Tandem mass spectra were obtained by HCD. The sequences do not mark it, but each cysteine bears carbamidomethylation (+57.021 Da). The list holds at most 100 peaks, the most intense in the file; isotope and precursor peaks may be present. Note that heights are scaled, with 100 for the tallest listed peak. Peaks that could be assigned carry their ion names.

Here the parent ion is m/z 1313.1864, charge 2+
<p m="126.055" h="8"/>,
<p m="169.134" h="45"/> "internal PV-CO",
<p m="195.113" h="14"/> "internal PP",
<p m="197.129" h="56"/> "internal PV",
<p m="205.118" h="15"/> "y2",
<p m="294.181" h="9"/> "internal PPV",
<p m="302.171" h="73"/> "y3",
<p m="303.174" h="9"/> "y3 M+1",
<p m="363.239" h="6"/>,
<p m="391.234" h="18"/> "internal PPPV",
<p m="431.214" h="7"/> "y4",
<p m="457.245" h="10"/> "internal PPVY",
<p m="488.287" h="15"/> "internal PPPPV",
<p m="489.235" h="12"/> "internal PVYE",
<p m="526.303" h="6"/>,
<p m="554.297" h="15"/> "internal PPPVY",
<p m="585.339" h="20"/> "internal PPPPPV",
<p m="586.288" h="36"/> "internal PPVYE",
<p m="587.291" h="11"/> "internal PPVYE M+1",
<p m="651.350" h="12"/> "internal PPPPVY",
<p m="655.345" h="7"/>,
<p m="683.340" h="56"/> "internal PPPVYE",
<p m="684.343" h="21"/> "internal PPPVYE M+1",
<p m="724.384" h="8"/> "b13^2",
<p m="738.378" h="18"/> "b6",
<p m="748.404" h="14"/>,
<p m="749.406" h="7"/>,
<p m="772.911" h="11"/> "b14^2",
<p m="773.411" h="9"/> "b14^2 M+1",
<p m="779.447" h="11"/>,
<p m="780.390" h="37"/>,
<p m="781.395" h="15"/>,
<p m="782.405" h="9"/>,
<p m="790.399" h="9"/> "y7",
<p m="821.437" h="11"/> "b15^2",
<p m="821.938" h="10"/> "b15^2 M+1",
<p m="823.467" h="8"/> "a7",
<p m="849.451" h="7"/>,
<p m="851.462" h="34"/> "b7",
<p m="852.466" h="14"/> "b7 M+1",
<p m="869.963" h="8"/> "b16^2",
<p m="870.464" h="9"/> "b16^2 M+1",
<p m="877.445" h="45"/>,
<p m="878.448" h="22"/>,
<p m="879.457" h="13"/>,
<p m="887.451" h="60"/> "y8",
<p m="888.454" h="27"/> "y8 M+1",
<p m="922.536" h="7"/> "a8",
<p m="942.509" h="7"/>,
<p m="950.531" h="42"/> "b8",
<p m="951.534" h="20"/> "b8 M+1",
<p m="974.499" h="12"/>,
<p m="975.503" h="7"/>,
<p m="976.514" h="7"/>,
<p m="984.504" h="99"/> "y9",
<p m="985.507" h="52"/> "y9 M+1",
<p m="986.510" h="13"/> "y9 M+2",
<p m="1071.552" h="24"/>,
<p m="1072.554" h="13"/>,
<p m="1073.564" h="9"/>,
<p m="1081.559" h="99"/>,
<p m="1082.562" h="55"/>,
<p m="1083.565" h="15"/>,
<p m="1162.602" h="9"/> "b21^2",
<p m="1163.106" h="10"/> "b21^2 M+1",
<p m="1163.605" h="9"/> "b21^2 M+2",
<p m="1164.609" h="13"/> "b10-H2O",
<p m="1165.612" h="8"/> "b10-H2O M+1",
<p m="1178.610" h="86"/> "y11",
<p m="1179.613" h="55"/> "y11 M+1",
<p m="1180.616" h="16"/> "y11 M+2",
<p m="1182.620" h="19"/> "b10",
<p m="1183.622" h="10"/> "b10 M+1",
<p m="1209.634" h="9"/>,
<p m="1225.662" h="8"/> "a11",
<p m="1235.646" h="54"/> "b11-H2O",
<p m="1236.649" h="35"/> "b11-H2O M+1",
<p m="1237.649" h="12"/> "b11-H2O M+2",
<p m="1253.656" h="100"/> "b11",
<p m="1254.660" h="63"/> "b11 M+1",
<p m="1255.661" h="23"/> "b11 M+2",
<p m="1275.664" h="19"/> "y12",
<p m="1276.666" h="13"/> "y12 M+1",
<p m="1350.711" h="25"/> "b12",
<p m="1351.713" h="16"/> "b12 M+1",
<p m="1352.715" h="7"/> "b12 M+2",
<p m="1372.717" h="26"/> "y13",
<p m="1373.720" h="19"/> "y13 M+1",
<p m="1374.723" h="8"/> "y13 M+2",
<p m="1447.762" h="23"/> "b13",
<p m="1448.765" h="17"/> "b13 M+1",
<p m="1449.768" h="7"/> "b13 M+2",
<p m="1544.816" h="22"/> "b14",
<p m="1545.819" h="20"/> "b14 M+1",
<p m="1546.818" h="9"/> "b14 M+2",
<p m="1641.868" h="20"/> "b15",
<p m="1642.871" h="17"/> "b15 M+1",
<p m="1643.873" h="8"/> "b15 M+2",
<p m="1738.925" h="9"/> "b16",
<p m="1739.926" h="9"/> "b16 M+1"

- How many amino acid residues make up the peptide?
  Peptide length = 24 residues.

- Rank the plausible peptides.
  TKEELHLVMTAPPPPPPPVYEPVS
Conf.: near certain

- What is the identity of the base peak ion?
  You are looking at b11 at m/z 1253.656, which corresponds to the first 11 residues (TKEELHLVMTA), charge 1+.

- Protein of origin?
  Ezrin (EZR, P15311), residues 459 to 482.

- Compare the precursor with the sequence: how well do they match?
  Error in ppm: +0.9 (calculated m/z 1313.1853).